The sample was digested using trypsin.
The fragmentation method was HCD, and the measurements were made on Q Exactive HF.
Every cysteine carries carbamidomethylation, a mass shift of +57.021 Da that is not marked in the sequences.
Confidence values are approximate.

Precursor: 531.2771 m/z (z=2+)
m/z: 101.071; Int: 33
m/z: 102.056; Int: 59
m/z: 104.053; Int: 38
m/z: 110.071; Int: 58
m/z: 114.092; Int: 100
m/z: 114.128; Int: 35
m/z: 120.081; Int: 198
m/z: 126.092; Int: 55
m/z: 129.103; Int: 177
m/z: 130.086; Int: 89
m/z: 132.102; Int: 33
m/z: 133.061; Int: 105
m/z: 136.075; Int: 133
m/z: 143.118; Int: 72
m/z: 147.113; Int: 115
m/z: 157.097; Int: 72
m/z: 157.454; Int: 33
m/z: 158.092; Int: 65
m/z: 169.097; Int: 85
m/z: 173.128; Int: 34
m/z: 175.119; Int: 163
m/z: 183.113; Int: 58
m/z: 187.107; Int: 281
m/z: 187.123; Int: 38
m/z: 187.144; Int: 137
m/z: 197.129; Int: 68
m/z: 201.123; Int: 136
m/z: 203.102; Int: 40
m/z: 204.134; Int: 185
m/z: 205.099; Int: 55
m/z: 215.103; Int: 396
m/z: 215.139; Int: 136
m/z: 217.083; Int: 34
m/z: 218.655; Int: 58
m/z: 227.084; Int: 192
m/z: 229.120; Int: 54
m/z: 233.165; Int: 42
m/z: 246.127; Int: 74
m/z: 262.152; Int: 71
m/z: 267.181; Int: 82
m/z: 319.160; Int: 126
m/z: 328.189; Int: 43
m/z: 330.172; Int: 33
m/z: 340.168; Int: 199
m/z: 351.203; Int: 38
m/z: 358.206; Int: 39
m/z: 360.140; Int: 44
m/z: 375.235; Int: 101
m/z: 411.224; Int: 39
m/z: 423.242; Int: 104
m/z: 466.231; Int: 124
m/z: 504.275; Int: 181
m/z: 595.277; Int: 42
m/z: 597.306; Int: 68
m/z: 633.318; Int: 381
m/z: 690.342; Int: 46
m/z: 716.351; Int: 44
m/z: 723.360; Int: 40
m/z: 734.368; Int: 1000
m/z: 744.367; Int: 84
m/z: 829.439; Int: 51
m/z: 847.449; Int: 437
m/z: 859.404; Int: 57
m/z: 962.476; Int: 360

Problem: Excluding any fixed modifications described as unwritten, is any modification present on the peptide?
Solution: No, none.

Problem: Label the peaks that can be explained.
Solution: imm E (102.056) | y1-17 (158.092) | int IS-28 (173.128) | y1 (175.119) | int IS-18 (183.113) | a2 (187.107) | int IT-28 (187.144) | int IT-18 (197.129) | int IS (201.123) | b2 (215.103) | int IT (215.139) | int DI (229.120) | y2 (262.152) | b3 (328.189) | y3-17 (358.206) | int TEE (360.140) | y3 (375.235) | b4-18 (411.224) | y4 (504.275) | y5 (633.318) | y6-18 (716.351) | y6 (734.368) | y7-18 (829.439) | y7 (847.449) | y8 (962.476)

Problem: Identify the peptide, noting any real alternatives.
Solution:
  VDITEEISR (confidence 0.99)

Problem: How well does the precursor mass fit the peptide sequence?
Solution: The theoretical m/z is 531.2773, which gives an error of -0.4 ppm.

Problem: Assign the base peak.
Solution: m/z 734.368 is y6: the last 6 residues (TEEISR), charge 1+.

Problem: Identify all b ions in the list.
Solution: b2 and b3.